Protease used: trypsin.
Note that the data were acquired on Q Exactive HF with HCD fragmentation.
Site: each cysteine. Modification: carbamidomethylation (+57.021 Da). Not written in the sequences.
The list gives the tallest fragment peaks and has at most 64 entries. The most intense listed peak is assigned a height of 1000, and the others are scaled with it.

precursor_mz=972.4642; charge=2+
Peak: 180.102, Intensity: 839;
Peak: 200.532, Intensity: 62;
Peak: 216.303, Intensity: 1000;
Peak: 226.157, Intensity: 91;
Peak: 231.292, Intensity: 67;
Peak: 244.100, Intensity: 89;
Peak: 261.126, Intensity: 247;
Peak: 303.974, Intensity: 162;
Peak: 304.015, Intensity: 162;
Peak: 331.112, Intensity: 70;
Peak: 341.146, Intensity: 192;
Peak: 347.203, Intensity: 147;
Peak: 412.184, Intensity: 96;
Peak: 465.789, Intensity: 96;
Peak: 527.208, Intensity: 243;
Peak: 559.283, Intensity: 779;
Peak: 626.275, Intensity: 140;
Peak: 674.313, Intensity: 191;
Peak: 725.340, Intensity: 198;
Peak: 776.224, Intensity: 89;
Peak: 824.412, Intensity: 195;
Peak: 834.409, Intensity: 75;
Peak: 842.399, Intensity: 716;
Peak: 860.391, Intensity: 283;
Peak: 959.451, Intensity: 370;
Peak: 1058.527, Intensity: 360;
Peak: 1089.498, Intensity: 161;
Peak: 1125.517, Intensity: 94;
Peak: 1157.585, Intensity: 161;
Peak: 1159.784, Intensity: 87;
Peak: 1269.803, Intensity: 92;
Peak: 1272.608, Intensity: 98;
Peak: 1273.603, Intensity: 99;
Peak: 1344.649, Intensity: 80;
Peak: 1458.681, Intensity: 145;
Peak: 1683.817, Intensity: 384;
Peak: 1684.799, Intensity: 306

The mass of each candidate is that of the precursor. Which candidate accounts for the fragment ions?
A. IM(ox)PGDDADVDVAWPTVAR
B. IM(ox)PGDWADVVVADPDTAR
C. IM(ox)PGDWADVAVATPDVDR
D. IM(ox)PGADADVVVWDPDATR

D
b and y ions that find a matching peak: 3 for A, 7 for B, 4 for C and 12 for D.

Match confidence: secure
Interpreted peaks:
* 347.203 = y3
* 559.283 = y5
* 674.313 = y6
* 860.391 = y7
* 959.451 = y8
* 1058.527 = y9
* 1157.585 = y10
* 1272.608 = y11
* 1458.681 = y13
* 1683.817 = y16
* 842.399 = y16^2
* 261.126 = b2
* 341.146 = PGAD internal
* 412.184 = PGADA internal
* 527.208 = PGADAD internal
* 1273.603 = y11 iso1